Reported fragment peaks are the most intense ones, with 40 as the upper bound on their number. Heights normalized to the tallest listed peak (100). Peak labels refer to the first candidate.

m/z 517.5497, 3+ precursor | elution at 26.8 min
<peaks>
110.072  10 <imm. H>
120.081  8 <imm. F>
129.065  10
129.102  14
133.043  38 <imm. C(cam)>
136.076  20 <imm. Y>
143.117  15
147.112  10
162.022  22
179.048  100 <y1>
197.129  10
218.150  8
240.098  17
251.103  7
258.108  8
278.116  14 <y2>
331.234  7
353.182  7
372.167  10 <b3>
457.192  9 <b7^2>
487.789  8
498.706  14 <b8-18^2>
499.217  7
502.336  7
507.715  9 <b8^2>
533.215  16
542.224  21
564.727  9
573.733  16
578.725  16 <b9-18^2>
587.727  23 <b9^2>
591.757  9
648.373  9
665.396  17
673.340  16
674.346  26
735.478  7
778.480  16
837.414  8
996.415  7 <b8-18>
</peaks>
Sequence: AYHPHC[Carbamidomethyl]FTC[Carbamidomethyl]VVC[Carbamidomethyl]
Certainty: 0.99
Formula: C67H95N19O18S3
Precursor mass error: +0.5 ppm
Bond coverage: 6 of 11
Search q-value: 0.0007
Protein match: Zyxin (ZYX, Q15942)
Species: Homo sapiens
Measured neutral mass: 1549.627 Da

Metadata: Sample species: Homo sapiens. Proteomic analysis of colon biopsy tissue from ulcerative colitis patients, comparing responders and non-responders to infliximab, and severe versus mild disease without infliximab history. The aim is to identify candidate drug targets and predictors of non-response to infliximab. Sample conditions: material: colon biopsy tissue; clinical group: severe ulcerative colitis; treatment: none (no infliximab history). Digestion protease: trypsin. Instrument: Orbitrap Exploris 480; fragmentation: HCD.